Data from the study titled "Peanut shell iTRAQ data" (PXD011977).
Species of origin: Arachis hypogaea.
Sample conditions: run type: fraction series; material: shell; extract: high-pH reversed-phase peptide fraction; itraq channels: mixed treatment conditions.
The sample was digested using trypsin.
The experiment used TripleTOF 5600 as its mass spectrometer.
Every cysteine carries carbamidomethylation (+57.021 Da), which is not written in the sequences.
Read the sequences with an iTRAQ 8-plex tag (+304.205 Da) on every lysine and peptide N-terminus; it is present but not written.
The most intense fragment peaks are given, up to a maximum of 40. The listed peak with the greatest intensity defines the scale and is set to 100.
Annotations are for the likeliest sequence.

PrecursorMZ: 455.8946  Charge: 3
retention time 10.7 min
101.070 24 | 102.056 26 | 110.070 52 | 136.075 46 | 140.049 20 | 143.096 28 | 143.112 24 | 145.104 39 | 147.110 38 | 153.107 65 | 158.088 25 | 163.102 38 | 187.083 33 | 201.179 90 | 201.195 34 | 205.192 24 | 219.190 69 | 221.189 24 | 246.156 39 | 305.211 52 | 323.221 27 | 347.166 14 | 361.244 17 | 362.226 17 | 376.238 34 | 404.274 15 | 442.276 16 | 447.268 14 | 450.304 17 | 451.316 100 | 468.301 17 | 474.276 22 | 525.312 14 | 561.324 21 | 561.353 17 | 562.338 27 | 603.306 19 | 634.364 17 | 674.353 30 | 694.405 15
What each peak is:
Imm-Q 101.07
Imm-E 102.06
y2 246.16
whole tag 305.21
y4 474.28
b3 561.32
y5 603.31
y6 674.35
First choice: AGQMAELDAR
Conf.: 90%
Formula: C49[13C]7H96N17[15N]O19S; Calculated monoisotopic mass: 1364.7025 Da; Backbone bonds with an ion: 5 of 9; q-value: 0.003; Observed mass: 1364.662 Da; Order taken from the database: A1-Q3, L7-D8, A9-R10